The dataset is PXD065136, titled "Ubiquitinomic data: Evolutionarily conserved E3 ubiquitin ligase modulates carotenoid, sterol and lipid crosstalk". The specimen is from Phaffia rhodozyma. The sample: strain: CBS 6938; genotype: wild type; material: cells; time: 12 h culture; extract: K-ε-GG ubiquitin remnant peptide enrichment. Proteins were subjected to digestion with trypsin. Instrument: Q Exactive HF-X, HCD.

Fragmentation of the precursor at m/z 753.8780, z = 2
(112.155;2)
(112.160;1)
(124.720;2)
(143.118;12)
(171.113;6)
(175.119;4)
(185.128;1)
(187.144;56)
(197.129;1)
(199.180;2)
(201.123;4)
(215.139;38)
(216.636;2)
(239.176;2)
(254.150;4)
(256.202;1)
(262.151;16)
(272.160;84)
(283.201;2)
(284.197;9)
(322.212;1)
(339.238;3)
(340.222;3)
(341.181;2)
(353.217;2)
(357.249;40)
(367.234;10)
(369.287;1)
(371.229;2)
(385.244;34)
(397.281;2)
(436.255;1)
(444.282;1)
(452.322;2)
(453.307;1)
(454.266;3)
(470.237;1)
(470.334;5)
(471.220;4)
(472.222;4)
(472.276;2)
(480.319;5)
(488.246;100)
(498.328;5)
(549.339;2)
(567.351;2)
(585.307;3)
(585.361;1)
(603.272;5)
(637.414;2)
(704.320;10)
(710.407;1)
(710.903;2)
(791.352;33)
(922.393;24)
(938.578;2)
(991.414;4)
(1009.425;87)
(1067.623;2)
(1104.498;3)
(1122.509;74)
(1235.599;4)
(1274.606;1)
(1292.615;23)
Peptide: TLGIISMSTDPESR, probability 0.99
Molecular formula: C62H107N17O24S | Theoretical neutral mass: 1505.7396 Da | Explained intensity: 92% | Bond coverage: 11 of 13 | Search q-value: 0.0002 | Protein's organism: Phaffia rhodozyma | Neutral mass: 1505.741 Da
Labelled peaks:
- y4, 488.246
- y9, 1009.425
- b3, 272.160
- y10, 1122.509
- a2, 187.144
- a4, 357.249
- b2, 215.139
- b4, 385.244
- y7, 791.352
- y8, 922.393
- y12, 1292.615
- y2, 262.151
- LG-CO internal, 143.118
- y6, 704.320
- b4-H2O, 367.234
- LGI internal, 284.197
- LG internal, 171.113
- y5, 603.272
- b5, 498.328
- b5-H2O, 480.319
- a5, 470.334
- y9-H2O, 991.414
- y1, 175.119
- b3-H2O, 254.150
- y4-NH3, 471.220
- IS internal, 201.123
- y11, 1235.599
- y10-H2O, 1104.498
- GIIS internal, 371.229
- LGII internal, 397.281
- b6-H2O, 567.351
- y4-H2O, 470.237
- b6, 585.361
- y12-H2O, 1274.606
- b2-H2O, 197.129